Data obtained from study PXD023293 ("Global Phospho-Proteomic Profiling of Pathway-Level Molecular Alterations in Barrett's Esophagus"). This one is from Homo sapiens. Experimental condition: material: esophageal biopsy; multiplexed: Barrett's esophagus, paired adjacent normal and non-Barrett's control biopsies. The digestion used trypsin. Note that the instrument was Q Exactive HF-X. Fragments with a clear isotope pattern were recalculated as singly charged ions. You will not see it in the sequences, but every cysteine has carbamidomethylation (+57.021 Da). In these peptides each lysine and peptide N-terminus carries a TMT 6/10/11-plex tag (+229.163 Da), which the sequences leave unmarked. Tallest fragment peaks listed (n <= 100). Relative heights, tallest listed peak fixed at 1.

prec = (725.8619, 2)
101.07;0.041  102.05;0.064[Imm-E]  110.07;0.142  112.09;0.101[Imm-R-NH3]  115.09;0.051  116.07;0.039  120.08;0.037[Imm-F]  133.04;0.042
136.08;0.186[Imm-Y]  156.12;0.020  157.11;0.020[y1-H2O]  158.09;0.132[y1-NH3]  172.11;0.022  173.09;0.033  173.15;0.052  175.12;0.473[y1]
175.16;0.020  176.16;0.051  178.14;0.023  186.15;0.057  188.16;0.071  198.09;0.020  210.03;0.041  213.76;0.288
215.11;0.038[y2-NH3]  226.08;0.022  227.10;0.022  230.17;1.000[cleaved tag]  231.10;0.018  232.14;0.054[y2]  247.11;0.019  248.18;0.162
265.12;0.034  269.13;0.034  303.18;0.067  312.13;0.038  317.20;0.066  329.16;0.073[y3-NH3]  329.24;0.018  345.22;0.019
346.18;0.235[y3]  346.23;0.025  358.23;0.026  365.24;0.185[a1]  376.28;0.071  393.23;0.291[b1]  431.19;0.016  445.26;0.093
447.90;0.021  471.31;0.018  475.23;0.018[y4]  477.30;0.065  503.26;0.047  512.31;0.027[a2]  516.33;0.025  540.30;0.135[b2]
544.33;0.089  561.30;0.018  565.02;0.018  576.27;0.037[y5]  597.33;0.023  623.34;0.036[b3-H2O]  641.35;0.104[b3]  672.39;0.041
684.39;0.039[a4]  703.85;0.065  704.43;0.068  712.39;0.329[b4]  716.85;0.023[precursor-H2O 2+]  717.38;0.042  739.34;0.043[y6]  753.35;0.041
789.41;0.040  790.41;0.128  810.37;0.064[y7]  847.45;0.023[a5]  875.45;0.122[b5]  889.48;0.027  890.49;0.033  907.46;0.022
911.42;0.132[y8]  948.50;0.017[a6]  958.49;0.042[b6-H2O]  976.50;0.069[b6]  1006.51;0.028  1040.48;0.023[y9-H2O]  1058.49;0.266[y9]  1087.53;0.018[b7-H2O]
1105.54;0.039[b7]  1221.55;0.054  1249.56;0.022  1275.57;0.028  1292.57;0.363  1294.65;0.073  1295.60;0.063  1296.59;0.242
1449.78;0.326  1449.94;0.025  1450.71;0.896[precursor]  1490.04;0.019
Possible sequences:
1. YFTAYTENGR 0.99
Molecular formula: C63[13C]4H96N15[15N]O20 | Precursor mass error: +0.1 ppm | Share of listed intensity explained: 58% | Bond coverage: 9 of 9 | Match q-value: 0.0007 | Protein: Calcium-activated chloride channel regulator 4 (CLCA4, Q14CN2) | Protein's organism: Homo sapiens | Observed mass: 1449.709 Da